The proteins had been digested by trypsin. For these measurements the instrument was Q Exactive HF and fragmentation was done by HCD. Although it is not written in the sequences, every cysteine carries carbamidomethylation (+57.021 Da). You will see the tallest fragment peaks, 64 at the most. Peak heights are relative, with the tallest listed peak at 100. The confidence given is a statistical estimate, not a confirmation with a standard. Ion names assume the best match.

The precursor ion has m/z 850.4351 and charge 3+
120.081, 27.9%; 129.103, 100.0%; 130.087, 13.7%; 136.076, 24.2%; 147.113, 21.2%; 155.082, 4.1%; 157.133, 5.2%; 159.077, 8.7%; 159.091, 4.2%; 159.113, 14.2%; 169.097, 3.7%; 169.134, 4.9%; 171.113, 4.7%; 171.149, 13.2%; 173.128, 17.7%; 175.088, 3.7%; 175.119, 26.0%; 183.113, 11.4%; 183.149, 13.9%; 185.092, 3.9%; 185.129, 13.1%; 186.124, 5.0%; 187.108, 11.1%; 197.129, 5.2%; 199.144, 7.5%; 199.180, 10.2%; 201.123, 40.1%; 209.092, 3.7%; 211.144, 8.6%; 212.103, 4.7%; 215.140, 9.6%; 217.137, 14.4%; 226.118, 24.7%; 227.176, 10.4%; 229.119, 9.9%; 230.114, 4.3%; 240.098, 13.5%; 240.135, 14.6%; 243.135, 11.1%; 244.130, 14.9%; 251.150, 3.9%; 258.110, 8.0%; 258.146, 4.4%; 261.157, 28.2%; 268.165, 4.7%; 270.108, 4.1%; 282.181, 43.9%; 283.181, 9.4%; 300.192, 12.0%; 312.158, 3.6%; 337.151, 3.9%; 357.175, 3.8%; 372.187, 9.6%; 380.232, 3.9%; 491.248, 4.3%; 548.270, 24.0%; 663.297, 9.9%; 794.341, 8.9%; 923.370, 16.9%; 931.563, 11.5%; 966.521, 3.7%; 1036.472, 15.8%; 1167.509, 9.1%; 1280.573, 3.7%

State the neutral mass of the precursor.
That works out to 2548.283 Da: (m/z − 1.00728) × 3.

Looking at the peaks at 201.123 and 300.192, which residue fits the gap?
For a gap of 99.069, the match is valine (V), with residue mass 99.068.

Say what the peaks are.
mz,ion
147.113,y1
261.157,y2
491.248,y4
548.270,y5
663.297,y6
794.341,y7
923.370,y8
1036.472,y9
1167.509,y10
1280.573,y11
201.123,b2
300.192,b3
129.103,y1-H2O
130.087,y1-NH3
244.130,y2-NH3
372.187,y3-H2O
183.113,b2-H2O
282.181,b3-H2O
173.128,a2
357.175,internal VEQ

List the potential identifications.
1. LSVVEQEKIDKLMIEMDGTENK (confidence 99%)

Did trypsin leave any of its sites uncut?
2: after K8 and K11.